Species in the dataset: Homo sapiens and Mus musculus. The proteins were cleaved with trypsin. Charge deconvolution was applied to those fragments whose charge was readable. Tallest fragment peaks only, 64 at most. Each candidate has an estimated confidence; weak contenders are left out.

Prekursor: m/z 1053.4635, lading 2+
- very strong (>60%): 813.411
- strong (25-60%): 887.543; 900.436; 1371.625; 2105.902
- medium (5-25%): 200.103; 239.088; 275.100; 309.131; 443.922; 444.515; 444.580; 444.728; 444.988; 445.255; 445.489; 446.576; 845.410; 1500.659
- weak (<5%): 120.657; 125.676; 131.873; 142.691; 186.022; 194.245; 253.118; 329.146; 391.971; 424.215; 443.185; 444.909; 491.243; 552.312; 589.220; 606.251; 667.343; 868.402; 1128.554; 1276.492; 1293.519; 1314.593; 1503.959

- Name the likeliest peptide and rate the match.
  - AQENYEGGEEVSPPQTKDQ (0.99)

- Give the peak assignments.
  y4 at 491.243; y7 at 813.411; y8 at 900.436; y10 at 1128.554; y12 at 1314.593; y13 at 1371.625; y14 at 1500.659; b2 at 200.103; b3 at 329.146; b4 at 443.185; b5 at 606.251; b12 at 1293.519; b5-17 at 589.220; b12-17 at 1276.492; p at 2105.902; internal PPQT at 424.215; internal PPQTK at 552.312

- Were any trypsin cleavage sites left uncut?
  The chain stayed uncut after K17, which makes 1.

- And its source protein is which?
  Ubiquitin specific peptidase 9, X chromosome (Usp9x, G3UZS3, Mus musculus), residues 327 to 345.